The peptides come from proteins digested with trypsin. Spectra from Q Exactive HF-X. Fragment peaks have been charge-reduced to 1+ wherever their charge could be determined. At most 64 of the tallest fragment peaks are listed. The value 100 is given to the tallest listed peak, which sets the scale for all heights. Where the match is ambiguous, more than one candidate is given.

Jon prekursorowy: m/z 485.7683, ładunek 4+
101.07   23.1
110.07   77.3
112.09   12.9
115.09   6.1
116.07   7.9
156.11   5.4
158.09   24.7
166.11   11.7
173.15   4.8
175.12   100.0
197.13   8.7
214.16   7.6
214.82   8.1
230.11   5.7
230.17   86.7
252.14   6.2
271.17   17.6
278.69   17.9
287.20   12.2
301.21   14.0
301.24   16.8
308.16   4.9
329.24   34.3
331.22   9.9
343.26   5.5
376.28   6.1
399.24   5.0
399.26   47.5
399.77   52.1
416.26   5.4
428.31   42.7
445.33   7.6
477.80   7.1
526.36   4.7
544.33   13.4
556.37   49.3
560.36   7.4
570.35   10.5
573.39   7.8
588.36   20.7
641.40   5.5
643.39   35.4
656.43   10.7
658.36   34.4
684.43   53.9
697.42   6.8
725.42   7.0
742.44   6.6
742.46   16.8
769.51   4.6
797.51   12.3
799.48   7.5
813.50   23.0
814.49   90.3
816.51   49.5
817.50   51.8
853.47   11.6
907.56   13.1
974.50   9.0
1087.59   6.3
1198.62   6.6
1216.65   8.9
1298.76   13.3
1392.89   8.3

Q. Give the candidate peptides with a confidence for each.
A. (tmt)-AVSTHQITQLEGDRR
Match confidence: very strong

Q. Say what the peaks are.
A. 175.12 y1 | 331.22 y2 | 166.11 y2^2+ | 252.14 y4^2+ | 974.50 y8 | 1087.59 y9 | 301.21 b1 | 588.36 b4 | 725.42 b5 | 853.47 b6 | 158.09 y1-NH3 | 1198.62 y10-NH3 | 570.35 b4-H2O | 560.36 a4 | 697.42 a5 | 101.07 Imm-Q | 110.07 Imm-H | 112.09 Imm-R-NH3 | 230.17 tag ion

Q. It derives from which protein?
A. Syntaxin-8 (STX8, Q9UNK0), residues 65 to 79.

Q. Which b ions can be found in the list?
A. b1, b4, b5 and b6.

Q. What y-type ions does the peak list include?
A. y1, y2, y4, y8 and y9.

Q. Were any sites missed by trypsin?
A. The number of missed sites is 1: after R14.